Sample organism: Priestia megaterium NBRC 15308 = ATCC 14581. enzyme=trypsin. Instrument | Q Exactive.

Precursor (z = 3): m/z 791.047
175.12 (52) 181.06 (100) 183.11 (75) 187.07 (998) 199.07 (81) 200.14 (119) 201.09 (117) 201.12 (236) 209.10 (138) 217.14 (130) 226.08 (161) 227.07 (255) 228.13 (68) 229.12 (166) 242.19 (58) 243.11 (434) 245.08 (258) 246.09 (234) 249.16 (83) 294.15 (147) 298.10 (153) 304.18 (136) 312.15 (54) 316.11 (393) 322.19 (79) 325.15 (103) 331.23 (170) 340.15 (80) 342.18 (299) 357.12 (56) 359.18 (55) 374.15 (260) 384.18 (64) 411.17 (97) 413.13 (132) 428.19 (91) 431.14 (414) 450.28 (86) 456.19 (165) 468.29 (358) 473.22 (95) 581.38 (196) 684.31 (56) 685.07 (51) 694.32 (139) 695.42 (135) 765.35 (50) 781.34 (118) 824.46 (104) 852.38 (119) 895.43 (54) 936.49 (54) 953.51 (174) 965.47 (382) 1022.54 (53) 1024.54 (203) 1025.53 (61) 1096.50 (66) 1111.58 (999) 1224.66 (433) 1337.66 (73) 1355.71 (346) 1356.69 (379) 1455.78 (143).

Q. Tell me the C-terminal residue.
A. Residue: lysine (K).

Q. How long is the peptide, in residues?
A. 21 residues long.

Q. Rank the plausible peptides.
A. DAEDIMNQVMLSAEENLHALK
Certainty: high
Not ruled out: none

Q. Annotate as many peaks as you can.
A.
331.23 → y3
468.29 → y4
581.38 → y5
695.42 → y6
824.46 → y7
953.51 → y8
1024.54 → y9
1111.58 → y10
1224.66 → y11
1355.71 → y12
187.07 → b2
316.11 → b3
431.14 → b4
242.19 → y2-H2O
450.28 → y4-H2O
936.49 → y8-NH3
298.10 → b3-H2O
413.13 → b4-H2O
183.11 → internal LS-H2O
200.14 → internal QV-CO
201.09 → internal AE
201.12 → internal LS
209.10 → internal HA
227.07 → internal ED-H2O
228.13 → internal QV
229.12 → internal DI
243.11 → internal NQ
245.08 → internal ED
246.09 → internal MN
322.19 → internal LHA
342.18 → internal NQV
359.18 → internal IMN
374.15 → internal MNQ
473.22 → internal MNQV